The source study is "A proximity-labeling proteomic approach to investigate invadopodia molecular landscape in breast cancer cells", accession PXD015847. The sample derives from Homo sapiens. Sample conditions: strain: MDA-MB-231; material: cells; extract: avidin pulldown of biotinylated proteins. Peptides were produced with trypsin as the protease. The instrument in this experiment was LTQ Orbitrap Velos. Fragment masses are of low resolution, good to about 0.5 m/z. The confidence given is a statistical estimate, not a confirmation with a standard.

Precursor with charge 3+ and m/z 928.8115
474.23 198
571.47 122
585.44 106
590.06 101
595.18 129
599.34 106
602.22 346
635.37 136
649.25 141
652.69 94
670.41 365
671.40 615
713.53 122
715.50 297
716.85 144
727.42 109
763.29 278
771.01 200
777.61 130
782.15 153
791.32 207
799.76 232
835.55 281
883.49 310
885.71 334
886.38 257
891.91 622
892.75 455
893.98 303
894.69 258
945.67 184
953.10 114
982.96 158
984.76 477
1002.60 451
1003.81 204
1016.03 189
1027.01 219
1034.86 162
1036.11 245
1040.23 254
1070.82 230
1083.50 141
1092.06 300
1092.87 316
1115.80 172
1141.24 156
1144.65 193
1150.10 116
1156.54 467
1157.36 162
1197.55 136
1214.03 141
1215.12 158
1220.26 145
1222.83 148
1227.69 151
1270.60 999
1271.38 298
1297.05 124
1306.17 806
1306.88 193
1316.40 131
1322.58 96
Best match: EAAGSASAAELVYHLAGALGTELQDLAR, 99%
Modified residues: none
Formula: C120H194N34O42
Monoisotopic mass: 2783.4090 Da
Precursor error: +1.3 ppm
Matched intensity: 33%
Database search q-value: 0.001
Precursor neutral mass: 2783.413 Da
Order not fixed by the main ion series: E1-A6, S7-A8, A9-A18, T21-E22, A27-R28
Annotation:
474.23 198 y4
571.47 122 unknown
585.44 106 unknown
590.06 101 unknown
595.18 129 unknown
599.34 106 unknown
602.22 346 y5
635.37 136 unknown
649.25 141 unknown
652.69 94 unknown
670.41 365 b14-H2O^2+
671.40 615 unknown
713.53 122 unknown
715.50 297 y6
716.85 144 unknown
727.42 109 unknown
763.29 278 unknown
771.01 200 unknown
777.61 130 unknown
782.15 153 unknown
791.32 207 unknown
799.76 232 unknown
835.55 281 b18^2+
883.49 310 unknown
885.71 334 unknown
886.38 257 unknown
891.91 622 b19^2+
892.75 455 unknown
893.98 303 unknown
894.69 258 unknown
945.67 184 y8
953.10 114 unknown
982.96 158 unknown
984.76 477 unknown
1002.60 451 y9
1003.81 204 unknown
1016.03 189 unknown
1027.01 219 unknown
1034.86 162 unknown
1036.11 245 unknown
1040.23 254 unknown
1070.82 230 y20^2+
1083.50 141 unknown
1092.06 300 b23^2+
1092.87 316 unknown
1115.80 172 y10
1141.24 156 unknown
1144.65 193 unknown
1150.10 116 y22^2+
1156.54 467 b24^2+
1157.36 162 unknown
1197.55 136 unknown
1214.03 141 b25^2+
1215.12 158 unknown
1220.26 145 unknown
1222.83 148 unknown
1227.69 151 unknown
1270.60 999 b26^2+
1271.38 298 unknown
1297.05 124 unknown
1306.17 806 unknown
1306.88 193 unknown
1316.40 131 unknown
1322.58 96 unknown